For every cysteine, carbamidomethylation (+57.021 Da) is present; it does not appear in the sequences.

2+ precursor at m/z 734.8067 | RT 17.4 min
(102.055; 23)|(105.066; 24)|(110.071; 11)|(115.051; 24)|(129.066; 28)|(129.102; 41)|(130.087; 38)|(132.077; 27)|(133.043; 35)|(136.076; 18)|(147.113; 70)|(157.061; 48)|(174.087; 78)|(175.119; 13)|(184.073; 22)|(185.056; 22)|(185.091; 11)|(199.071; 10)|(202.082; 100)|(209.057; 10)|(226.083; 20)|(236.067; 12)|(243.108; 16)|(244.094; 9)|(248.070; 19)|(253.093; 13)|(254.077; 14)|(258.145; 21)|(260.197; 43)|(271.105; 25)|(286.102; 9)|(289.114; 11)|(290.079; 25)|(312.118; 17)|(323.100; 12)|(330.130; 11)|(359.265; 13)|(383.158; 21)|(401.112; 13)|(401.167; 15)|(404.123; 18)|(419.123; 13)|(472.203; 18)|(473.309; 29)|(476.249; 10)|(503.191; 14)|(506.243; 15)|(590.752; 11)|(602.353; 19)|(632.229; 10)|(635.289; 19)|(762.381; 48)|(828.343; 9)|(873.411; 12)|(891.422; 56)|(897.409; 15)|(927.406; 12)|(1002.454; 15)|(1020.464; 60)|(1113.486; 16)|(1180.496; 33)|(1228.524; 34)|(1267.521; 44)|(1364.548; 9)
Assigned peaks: 147.113 y(1) +K | 260.197 y(2) +I | 359.265 y(3) +V | 473.309 y(4) +N | 602.353 y(5) +E | 762.381 y(6) +C | 891.422 y(7) +E | 1020.464 y(8) +E | 1180.496 y(9) +C | 590.752 y(9)^2+ | 1267.521 y(10) +S | 202.082 b(2) +NS | 289.114 b(3) +S | 129.102 y(1)-H2O | 130.087 y(1)-NH3 | 873.411 y(7)-H2O | 1002.454 y(8)-H2O | 184.073 b(2)-H2O | 185.056 b(2)-NH3 | 271.105 b(3)-H2O | 174.087 a(2) | 226.083 int(EN-H2O) | 244.094 int(EN) | 248.070 int(SC) | 290.079 int(CE) | 401.112 int(CEE-H2O) | 404.123 int(CEN) | 419.123 int(CEE) | 503.191 int(CENV) | 102.055 imm(E) | 133.043 imm(C(cam))
Putative peptide: NSSCEECENVIK
Confidence: 99%
Modifications: only the fixed ones
Monoisotopic mass: 1467.5970 Da
Precursor error: +1.3 ppm
Bond coverage: 10 of 11
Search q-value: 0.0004
Observed mass: 1467.599 Da
Termini: one end was not made by the enzyme
Order taken from the database: N1-S2

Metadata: Enzyme used for proteolysis: trypsin. Fragment ions were generated by HCD.